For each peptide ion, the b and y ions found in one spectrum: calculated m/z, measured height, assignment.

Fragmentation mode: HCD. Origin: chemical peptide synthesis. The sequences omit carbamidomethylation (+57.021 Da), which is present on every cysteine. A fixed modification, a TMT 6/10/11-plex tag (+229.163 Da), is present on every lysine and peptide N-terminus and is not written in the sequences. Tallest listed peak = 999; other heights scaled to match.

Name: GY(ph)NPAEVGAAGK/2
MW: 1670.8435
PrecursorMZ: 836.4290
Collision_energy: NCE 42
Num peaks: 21
287.192 450 b(1)
376.276 330 y(1)
433.297 519 y(2)
504.334 420 y(3)
530.221 360 b(2)
575.371 180 y(4)
632.393 679 y(5)
644.264 999 b(3)
731.461 350 y(6)
741.317 160 b(4)
812.354 270 b(5)
860.504 190 y(7)
931.541 70 y(8)
941.397 480 b(6)
1028.594 280 y(9)
1040.465 150 b(7)
1097.487 90 b(8)
1142.637 40 y(10)
1168.524 70 b(9)
1239.561 40 b(10)
1296.582 30 b(11)

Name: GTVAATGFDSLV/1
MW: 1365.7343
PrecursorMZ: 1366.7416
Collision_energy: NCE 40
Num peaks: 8
287.192 280 b(1)
388.239 999 b(2)
487.308 819 b(3)
558.345 989 b(4)
629.382 400 b(5)
730.430 100 b(6)
787.451 80 b(7)
1049.547 80 b(9)

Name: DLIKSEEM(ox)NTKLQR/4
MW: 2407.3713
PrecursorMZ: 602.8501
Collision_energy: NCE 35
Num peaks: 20
175.119 999 y(1)
303.178 83 y(2)
345.197 583 b(1)
387.263 278 y(4)^2
416.262 83 y(3)
437.787 83 y(5)^2
458.281 222 b(2)
464.815 333 b(4)^2
494.809 194 y(6)^2
508.331 194 b(5)^2
568.326 111 y(7)^2
571.365 166 b(3)
572.853 694 b(6)^2
632.848 83 y(8)^2
637.374 694 b(7)^2
665.046 166 b(11)^3
688.734 111 y(13)^3
702.741 55 b(12)^3
710.892 28 b(8)^2
745.427 222 b(13)^3